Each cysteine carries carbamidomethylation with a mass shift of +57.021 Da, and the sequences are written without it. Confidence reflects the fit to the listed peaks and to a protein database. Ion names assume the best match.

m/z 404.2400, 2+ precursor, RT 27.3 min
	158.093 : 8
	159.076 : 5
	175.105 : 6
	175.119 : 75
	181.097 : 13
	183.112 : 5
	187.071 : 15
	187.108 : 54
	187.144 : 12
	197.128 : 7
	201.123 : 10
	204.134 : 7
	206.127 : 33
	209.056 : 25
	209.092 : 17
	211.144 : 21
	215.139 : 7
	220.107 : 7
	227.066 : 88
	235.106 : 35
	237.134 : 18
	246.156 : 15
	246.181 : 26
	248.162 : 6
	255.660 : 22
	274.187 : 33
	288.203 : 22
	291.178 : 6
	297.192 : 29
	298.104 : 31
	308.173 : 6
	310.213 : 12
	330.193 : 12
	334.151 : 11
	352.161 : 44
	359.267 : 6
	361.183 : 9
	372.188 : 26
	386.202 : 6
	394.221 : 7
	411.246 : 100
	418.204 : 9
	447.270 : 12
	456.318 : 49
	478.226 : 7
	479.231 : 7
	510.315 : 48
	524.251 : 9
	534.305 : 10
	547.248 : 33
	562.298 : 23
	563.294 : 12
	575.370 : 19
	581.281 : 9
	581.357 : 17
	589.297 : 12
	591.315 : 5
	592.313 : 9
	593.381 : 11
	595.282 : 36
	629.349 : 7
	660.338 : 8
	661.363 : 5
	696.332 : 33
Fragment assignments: a(2) 187.108 | y(2) 246.181 | y(5)++ 297.192 | PLV internal 310.213 | b(3)-H2O 334.151 | b(3) 352.161 | y(3) 359.267 | VHPL internal 447.270 | y(4) 456.318 | a(5) 534.305 | b(5) 562.298 | y(5) 593.381 | b(6) 661.363
Proposed sequence: DVHPLVK (98%)
Modifications: none | Molecular formula: C37H62N10O10 | Error: +0.5 ppm | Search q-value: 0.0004 | From protein: Nucleoside-triphosphatase THEP1 (aq_1292, O67322) | Position in protein: 141-147 | Order taken from the database: D1-V2

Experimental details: The material is from Aquifex aeolicus. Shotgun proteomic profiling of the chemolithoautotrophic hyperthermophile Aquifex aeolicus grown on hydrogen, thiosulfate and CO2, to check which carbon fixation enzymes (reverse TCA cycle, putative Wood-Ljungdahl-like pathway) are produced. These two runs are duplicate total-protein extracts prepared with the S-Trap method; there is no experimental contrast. Protein digestion was performed with trypsin. Run on Q Exactive, fragmented with HCD.